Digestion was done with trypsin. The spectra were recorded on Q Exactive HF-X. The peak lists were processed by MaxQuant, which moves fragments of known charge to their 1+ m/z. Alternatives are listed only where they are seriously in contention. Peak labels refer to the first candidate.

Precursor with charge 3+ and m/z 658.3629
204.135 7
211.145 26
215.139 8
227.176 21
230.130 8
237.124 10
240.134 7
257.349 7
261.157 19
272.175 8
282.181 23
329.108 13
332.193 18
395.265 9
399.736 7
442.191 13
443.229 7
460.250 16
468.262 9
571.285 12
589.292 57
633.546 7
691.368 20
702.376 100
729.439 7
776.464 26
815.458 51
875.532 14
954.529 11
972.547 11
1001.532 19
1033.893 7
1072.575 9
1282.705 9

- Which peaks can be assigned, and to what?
  - 204.135: y2
- 261.157: y3
- 332.193: y4
- 460.250: y5
- 589.292: y6
- 702.376: y7
- 815.458: y8
- 1001.532: y9
- 1072.575: y10
- 1282.705: y12
- 227.176: b2
- 691.368: b6
- 972.547: b9
- 443.229: y5-NH3
- 571.285: y6-H2O
- 954.529: b9-H2O
- 211.145: int. PL
- 282.181: int. APL
- 468.262: int. PLAW

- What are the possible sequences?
  LLYETAPLAWLIEQAGGK, 0.99